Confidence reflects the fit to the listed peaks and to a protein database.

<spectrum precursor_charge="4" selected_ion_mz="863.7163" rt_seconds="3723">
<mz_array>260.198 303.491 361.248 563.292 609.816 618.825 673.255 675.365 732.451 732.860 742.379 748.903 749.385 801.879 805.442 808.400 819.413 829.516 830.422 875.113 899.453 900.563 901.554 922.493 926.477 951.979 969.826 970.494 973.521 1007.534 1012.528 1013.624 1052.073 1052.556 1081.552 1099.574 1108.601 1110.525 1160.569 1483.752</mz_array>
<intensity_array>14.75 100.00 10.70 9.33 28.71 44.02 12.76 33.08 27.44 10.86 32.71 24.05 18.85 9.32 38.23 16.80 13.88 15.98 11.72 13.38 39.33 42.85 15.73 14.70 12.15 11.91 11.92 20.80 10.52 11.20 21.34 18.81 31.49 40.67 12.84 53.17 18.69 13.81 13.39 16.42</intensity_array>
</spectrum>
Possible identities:
#1 RGTEALVGDLSHIFLYEQGGASHLAGVQLATLK - 90%
Modifications: none | Elemental formula: C154H247N43O47 | Theoretical neutral mass: 3450.8260 Da | Cleavages seen: 14 of 32 | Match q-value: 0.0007 | Protein's organism: Drosophila melanogaster
Peaks accounted for:
260.20,y2
361.25,y3
829.52,y8
900.56,y9
1013.62,y10
1052.07,y20^2+
1108.60,y21^2+
899.45,b9
1012.53,b10
1099.57,b11
618.83,b12^2+
675.37,b13^2+
748.90,b14^2+
805.44,b15^2+
875.11,b25^3+
969.83,b28^3+
1007.53,b29^3+
1081.55,b11-H2O
609.82,b12-H2O^2+

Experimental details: Sampled organism(s): Drosophila melanogaster. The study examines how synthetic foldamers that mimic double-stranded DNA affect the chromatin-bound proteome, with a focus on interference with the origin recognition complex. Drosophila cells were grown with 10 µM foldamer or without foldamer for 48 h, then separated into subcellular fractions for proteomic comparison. The sample: material: cultured cells; medium: Schneider's Drosophila medium; time: 48 h. Digested with trypsin. For these measurements the instrument was Q Exactive HF and fragmentation was done by HCD.